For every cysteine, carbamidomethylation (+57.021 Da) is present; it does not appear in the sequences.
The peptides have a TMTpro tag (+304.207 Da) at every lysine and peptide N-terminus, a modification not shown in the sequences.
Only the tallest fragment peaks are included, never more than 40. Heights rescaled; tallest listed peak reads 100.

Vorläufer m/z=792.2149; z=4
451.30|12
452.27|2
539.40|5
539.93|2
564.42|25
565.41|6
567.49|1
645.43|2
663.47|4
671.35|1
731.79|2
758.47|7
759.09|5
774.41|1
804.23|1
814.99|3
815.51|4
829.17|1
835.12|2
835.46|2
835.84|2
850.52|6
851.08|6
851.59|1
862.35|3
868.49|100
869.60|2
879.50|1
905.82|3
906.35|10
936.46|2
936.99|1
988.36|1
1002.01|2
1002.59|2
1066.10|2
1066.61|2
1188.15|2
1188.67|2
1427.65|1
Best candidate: VVAAKPDLILAGDMQDEQVLK
ID confidence: very high
Modifications: only the fixed ones
Calculated mass: 3164.8301 Da
Explained intensity: 73%
Bonds covered: 8 of 20
Protein: Iron(III) dicitrate transport system, periplasmic iron-binding protein FecB (KY5_3421, A0A291Q9R6)
Protein positions: 128-148
Taxon: Streptomyces formicae
Order not shown by the fragments: V1-K5, P6-I9, G12-Q15, D16-Q18
Explained peaks: 451.30 -> y1 | 452.27 -> y1 M+1 | 539.40 -> b5++ | 564.42 -> y2 | 565.41 -> y2 M+1 | 663.47 -> y3 | 758.47 -> b9++ | 815.51 -> b10++ | 850.52 -> b11++ | 868.49 -> b19+++ | 1066.61 -> b15++

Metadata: Origin (species): Streptomyces formicae. Sample conditions: material: whole-cell biomass; medium: SFM agar; time: 5 days growth. Proteins were digested with trypsin. MS instrument: Orbitrap Eclipse | fragmentation: CID. Fragment masses are of low resolution, good to about 0.5 m/z.